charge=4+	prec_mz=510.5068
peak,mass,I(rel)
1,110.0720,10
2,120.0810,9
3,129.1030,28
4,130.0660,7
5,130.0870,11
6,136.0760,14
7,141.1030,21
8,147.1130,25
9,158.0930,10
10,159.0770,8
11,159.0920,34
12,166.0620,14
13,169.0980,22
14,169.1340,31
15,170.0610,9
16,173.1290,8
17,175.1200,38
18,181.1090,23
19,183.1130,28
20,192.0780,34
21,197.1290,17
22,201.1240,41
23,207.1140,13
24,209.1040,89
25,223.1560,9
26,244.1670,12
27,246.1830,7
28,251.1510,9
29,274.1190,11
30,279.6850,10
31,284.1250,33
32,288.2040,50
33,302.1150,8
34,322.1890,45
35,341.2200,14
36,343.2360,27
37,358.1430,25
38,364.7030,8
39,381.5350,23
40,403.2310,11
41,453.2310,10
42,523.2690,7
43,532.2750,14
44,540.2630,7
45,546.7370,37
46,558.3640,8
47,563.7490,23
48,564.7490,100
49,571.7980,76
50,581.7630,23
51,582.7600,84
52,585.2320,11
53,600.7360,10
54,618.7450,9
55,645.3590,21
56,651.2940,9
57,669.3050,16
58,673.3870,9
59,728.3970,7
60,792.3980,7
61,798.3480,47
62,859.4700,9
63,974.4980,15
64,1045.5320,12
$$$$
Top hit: AHLMSEEVPADWDSKPVK
Assignment confidence: 0.99
Next best: nothing close
Molecular formula: C90H139N23O29S
Calculated monoisotopic mass: 2037.9830 Da
Mass error: +7.4 ppm
Share of listed intensity explained: 44%
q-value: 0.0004
Ions assigned: 110.0720 [H immonium]; 129.1030 [y1-H2O]; 130.0870 [y1-NH3]; 147.1130 [y1]; 159.0920 [W immonium]; 181.1090 [a2]; 209.1040 [b2]; 246.1830 [y2]; 279.6850 [y5++]; 284.1250 [int. PAD]; 322.1890 [b3]; 343.2360 [y3]; 381.5350 [y10+++]; 453.2310 [b4]; 523.2690 [y9++]; 540.2630 [b5]; 558.3640 [y5]; 571.7980 [y10++]; 581.7630 [b11-H2O++]; 585.2320 [int. PADWD]; 651.2940 [b6-H2O]; 669.3050 [b6]; 673.3870 [y6]; 798.3480 [b7]; 859.4700 [y7]; 974.4980 [y8]; 1045.5320 [y9]

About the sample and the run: Sample from Mytilus galloprovincialis. The sample: material: digestive gland. Digestion: trypsin. MS used: LTQ Orbitrap Velos.